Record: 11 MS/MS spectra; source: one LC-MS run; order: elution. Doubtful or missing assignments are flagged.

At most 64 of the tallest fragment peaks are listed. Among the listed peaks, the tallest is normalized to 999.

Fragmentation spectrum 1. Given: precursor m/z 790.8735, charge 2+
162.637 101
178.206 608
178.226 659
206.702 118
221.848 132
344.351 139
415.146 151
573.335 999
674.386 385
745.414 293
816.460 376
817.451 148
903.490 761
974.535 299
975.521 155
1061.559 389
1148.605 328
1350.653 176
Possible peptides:
* ETDSSSASAATPSK[GG]K (confidence 85%)
* ETDSSSASAATPSKK[GG] (confidence 15%)
The site of the modification is ambiguous.
Share of listed intensity explained: 67%
Interpreted peaks (top candidate):
* 573.335 = y4
* 674.386 = y5
* 745.414 = y6
* 816.460 = y7
* 903.490 = y8
* 974.535 = y9
* 1061.559 = y10
* 1148.605 = y11
* 1350.653 = y13
* 415.146 = b4-H2O

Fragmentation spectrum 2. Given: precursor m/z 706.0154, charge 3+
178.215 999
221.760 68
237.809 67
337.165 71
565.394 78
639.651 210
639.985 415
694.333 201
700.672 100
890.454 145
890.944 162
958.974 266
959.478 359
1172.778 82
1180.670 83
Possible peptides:
* AQHEDQVEQYK[GG]KELEK (confidence 30%)
* AQHEDQVEQYKK[GG]ELEK (confidence 25%)
* AQHEDQVEQYKKELEK[GG] (confidence 5%)
The site of the modification is ambiguous.
Interpreted peaks (top candidate):
* 890.454 = y13++
* 958.974 = y14++
* 639.651 = y14+++
* 337.165 = b3
* 639.985 = y14+++ isotope
* 959.478 = y14++ isotope

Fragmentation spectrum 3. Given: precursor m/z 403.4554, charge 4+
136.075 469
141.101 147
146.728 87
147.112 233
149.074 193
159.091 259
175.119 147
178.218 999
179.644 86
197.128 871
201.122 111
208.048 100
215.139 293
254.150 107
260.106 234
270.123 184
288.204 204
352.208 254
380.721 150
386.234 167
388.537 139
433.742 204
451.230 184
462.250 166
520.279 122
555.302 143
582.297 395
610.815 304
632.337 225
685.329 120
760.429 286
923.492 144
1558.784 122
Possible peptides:
* ELMQWYKDQK[GG]K (confidence 80%)
* ELMQWYK[GG]DQKK (confidence 10%)
The site of the modification is ambiguous.
Interpreted peaks (top candidate):
* 147.112 = y1
* 632.337 = y4
* 760.429 = y5
* 380.721 = y5++
* 254.150 = y5+++
* 923.492 = y6
* 462.250 = y6++
* 215.139 = a2
* 136.075 = immonium Y
* 159.091 = immonium W

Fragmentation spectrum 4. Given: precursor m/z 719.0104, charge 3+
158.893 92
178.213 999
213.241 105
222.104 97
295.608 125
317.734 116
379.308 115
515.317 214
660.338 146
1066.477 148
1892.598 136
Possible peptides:
* [Gln->pyro-Glu]-QK[GG]QASHAQLGDAYDQEIR (confidence 60%)
Interpreted peaks:
* 660.338 = y5
* 1066.477 = y9

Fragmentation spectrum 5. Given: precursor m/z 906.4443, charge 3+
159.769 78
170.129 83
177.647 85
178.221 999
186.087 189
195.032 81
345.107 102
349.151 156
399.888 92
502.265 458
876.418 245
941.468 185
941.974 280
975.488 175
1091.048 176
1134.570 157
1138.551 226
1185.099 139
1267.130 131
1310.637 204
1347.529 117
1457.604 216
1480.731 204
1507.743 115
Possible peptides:
* GQYTSGK[GG]GSSAVGLTAYVMKDPETR (confidence 90%)
Share of listed intensity explained: 57%
Interpreted peaks:
* 502.265 = y4
* 876.418 = y7
* 975.488 = y8
* 1138.551 = y9
* 1310.637 = y11
* 1480.731 = y13
* 941.468 = y18++
* 1091.048 = y20++
* 1134.570 = y21++
* 1185.099 = y22++
* 186.087 = b2
* 349.151 = b3
* 941.974 = y18++ isotope

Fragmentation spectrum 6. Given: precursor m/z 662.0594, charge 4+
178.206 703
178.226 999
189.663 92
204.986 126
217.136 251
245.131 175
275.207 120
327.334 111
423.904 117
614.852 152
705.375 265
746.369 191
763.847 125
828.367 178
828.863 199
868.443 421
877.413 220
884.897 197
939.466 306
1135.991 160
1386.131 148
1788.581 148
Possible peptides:
* MLK[GG]MQMLEDEDDLAYAETEKK (confidence 90%)
Share of listed intensity explained: 49%
Interpreted peaks:
* 275.207 = y2
* 705.375 = y6
* 868.443 = y7
* 939.466 = y8
* 763.847 = y13++
* 828.367 = y14++
* 884.897 = y15++
* 245.131 = b2
* 746.369 = b5
* 877.413 = b6
* 217.136 = a2
* 828.863 = y14++ isotope

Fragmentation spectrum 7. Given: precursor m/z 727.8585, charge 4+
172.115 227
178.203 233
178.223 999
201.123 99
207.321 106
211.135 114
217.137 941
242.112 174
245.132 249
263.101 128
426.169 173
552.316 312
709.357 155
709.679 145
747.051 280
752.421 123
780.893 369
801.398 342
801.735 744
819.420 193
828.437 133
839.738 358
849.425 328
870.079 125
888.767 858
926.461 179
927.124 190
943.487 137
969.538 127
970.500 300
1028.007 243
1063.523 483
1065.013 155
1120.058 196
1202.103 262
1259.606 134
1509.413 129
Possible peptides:
* MLFDYLADK[GG]HGFRQEYLDTLYR (confidence 99%)
Share of listed intensity explained: 66%
Interpreted peaks:
* 552.316 = y4
* 943.487 = y7
* 780.893 = y12++
* 849.425 = y13++
* 970.500 = y14++
* 1028.007 = y15++
* 1063.523 = y16++
* 709.357 = y16+++
* 1120.058 = y17++
* 747.051 = y17+++
* 801.398 = y18+++
* 839.738 = y19+++
* 888.767 = y20+++
* 926.461 = y21+++
* 245.132 = b2
* 1065.013 = b16++
* 217.137 = a2
* 263.101 = int(FD)
* 426.169 = int(FDY)
* 801.735 = y18+++ isotope

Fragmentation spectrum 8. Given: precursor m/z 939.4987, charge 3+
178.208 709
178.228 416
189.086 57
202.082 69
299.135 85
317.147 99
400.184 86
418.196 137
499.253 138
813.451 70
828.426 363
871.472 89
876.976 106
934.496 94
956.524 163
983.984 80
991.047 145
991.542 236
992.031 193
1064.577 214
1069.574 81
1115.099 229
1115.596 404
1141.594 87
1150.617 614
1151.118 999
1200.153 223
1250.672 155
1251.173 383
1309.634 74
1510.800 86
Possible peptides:
* TSQTVATFLDELAQK[GG]LKPLGEQER (confidence 85%)
Share of listed intensity explained: 73%
Interpreted peaks:
* 828.426 = y7
* 956.524 = y8
* 876.976 = y14++
* 934.496 = y15++
* 991.047 = y16++
* 1064.577 = y17++
* 1115.099 = y18++
* 1150.617 = y19++
* 1200.153 = y20++
* 1250.672 = y21++
* 189.086 = b2
* 317.147 = b3
* 418.196 = b4
* 1141.594 = y19-H2O++
* 299.135 = b3-H2O
* 400.184 = b4-H2O
* 499.253 = b5-H2O
* 991.542 = y16++ isotope
* 1115.596 = y18++ isotope
* 1151.118 = y19++ isotope
* 1251.173 = y21++ isotope

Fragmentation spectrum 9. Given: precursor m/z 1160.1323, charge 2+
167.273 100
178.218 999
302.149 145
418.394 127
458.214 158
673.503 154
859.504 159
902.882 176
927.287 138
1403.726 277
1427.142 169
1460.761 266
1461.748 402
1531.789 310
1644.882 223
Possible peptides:
* ATFLK[GG]LAGPQLVQMFIGDGAK (confidence 60%)
Interpreted peaks:
* 1403.726 = y13
* 1460.761 = y14
* 1531.789 = y15
* 1644.882 = y16
* 859.504 = b7
* 302.149 = b3-H2O

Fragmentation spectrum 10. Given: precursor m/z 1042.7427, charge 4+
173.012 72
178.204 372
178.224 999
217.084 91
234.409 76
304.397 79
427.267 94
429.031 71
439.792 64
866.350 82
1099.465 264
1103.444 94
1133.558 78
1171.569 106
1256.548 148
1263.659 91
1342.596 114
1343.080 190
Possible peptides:
* TDEQALLSSILAK[GG]TASNIIDVSAADSQGMEQHEYM[Oxidation]DR (confidence 55%)
* TDEQALLSSILAK[GG]TASNIIDVSAADSQGM[Oxidation]EQHEYMDR (confidence 5%)
The site of the modification is ambiguous.
Interpreted peaks (top candidate):
* 866.350 = y6
* 1099.465 = y19++
* 1256.548 = y22++
* 1342.596 = y24++
* 217.084 = b2
* 427.267 = int(LAK[GG])

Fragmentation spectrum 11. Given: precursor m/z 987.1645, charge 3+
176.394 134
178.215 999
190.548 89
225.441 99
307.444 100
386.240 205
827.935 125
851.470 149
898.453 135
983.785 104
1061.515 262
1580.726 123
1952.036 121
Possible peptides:
* TEHKLEITMLSQGVSMLYSFFMPAAK (confidence 60%)
Interpreted peaks:
* 386.240 = y4
* 898.453 = y8
* 1061.515 = y9
* 851.470 = b7
* 827.935 = b15++

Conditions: Organism of origin: Homo sapiens. Conditions of this sample: strain: HEK293T; material: cells; genotype: mysterin RING finger mutant (H4014N) overexpression; extract: K-ε-GG ubiquitin remnant peptide enrichment. Digested with trypsin. Precursors were fragmented using HCD; instrument: Orbitrap Fusion Lumos.